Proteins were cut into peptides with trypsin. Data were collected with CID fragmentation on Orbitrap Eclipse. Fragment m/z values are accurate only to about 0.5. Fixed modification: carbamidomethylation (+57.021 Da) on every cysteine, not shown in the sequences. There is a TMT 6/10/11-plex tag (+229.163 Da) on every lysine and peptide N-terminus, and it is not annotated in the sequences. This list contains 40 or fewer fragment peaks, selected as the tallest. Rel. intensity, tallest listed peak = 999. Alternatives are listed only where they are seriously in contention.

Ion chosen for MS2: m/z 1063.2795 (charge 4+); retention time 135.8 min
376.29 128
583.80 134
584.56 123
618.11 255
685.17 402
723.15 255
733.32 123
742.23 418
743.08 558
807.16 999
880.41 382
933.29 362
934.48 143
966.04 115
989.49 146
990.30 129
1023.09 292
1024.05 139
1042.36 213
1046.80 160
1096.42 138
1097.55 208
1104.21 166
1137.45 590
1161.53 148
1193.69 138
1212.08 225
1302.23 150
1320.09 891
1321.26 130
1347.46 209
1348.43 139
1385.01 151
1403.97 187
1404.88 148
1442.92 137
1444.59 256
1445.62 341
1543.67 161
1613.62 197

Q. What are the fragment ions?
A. y1 +K = 376.29; y3 +LE = 618.11; y4 +D = 733.32; y6 +AE = 933.29; y7 +Y = 1096.42; y9 +NH = 1347.46; y10 +P = 1444.59; y14++ = 989.49; y15++ +D = 1046.80; y20++ = 1320.09; y20+++ = 880.41; b9++ = 583.80; b11++ +SD = 685.17; b12++ +D = 742.23; b13++ +E = 807.16; b17++ = 1023.09; b19++ +LD = 1137.45; b20++ +L = 1193.69; b23++ +FCI = 1403.97; y28+++ or y17++ = 1161.53; y6 iso1 = 934.48; y9 iso1 = 1348.43

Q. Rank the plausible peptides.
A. PTRSPSVVISDDEPGYDLDLFCIPNHYAEDLEK, probability 99%

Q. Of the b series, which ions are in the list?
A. b9, b11, b12, b13, b17, b19, b20 and b23.

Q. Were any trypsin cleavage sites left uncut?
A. Uncut after R3; total 1.

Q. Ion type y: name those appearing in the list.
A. y1, y3, y4, y6, y7, y9, y10, y14, y15 and y20.

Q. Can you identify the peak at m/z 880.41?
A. Peak at m/z 880.41, assigned y20+++: the last 20 residues (PGYDLDLFCIPNHYAEDLEK), charge 3+.